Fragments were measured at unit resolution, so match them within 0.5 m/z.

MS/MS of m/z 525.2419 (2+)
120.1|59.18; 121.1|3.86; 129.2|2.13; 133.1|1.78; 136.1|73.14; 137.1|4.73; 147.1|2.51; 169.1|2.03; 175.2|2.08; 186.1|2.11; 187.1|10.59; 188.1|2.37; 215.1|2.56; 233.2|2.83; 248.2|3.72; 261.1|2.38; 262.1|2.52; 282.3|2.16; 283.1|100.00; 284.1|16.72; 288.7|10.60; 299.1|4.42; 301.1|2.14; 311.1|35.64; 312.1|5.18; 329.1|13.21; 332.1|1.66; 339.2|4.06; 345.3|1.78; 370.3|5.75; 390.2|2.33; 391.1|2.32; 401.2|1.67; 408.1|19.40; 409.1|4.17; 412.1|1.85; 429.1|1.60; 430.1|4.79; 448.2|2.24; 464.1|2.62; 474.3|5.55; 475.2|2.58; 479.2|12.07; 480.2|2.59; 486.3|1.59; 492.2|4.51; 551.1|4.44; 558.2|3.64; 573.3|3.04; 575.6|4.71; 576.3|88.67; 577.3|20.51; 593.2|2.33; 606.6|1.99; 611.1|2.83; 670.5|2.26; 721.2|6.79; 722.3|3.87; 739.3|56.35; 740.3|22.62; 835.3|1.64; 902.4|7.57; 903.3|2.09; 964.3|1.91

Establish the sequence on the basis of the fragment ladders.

The precursor at m/z 525.2419 with charge 2+ has a neutral mass of 1048.469 Da.

The y ladder begins at 19.018 (water plus a proton) and is read from the C-terminus:
y1 147.1: +128.1 = K/Q
y2 248.2: +101.1 = T
y3 408.1: +159.9 = C(+57.02)
y4 479.2: +71.1 = A
y5 576.3: +97.1 = P
y6 739.3: +163.0 = Y
y7 902.4: +163.1 = Y
Gap from the last y ion to MH+: 147.1 = F

b series, N-terminal end first, starting from the mass of a proton (1.007):
b2 311.1: +310.1 = perhaps F + Y, or M(+15.99) + Y (order unknown)
b3 474.3: +163.2 = Y

The match is FYYPAC(cam)TK (calculated mass 1048.469 Da). Note that the steps do not separate K from Q.

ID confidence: confident, 99%
Peak identities: [(129.2, "y1-H2O"), (136.1, "Imm-Y"), (147.1, "y1"), (248.2, "y2"), (283.1, "a2"), (288.7, "y5(2+)"), (311.1, "b2"), (370.3, "y6(2+)"), (390.2, "y3-H2O"), (408.1, "y3"), (409.1, "y3 M+1"), (474.3, "b3"), (479.2, "y4"), (480.2, "y4 M+1"), (558.2, "y5-H2O"), (576.3, "y5"), (577.3, "y5 M+1"), (721.2, "y6-H2O"), (739.3, "y6"), (740.3, "y6 M+1"), (902.4, "y7")]